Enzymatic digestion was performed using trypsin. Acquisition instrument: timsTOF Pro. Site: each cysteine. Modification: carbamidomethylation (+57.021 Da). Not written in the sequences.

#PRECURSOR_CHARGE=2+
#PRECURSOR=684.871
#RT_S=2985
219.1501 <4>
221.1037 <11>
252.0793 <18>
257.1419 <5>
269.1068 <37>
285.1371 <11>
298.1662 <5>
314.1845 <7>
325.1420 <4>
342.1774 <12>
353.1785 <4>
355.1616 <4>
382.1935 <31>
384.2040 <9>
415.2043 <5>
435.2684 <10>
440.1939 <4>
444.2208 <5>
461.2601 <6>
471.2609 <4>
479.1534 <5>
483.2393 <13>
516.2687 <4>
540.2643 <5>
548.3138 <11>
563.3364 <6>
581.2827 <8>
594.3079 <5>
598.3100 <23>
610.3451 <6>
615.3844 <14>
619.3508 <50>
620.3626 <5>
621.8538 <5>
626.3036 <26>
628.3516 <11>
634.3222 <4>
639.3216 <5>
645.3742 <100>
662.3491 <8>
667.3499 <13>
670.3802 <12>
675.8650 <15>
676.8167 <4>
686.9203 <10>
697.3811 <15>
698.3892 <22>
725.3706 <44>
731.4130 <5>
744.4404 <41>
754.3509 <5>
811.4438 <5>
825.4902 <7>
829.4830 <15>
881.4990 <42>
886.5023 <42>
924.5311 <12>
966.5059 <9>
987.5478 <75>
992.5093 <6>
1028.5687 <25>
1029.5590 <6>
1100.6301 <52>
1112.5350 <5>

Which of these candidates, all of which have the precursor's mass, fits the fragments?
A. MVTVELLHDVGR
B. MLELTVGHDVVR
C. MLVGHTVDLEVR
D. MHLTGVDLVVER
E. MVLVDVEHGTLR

D
Compare the matched b and y ions: 1 for A, 1 for B, 3 for C, 13 for D and 2 for E.

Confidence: 0.99
Fragment annotation:
987.5478  y9
1100.6301  y10
619.3508  y11++
886.5023  y8
269.1068  b2
382.1935  b3
829.4830  y7
675.8650  precursor-H2O++
615.3844  y5
483.2393  b4
966.5059  b9
610.3451  y11-H2O++
540.2643  b5
754.3509  b7
639.3216  b6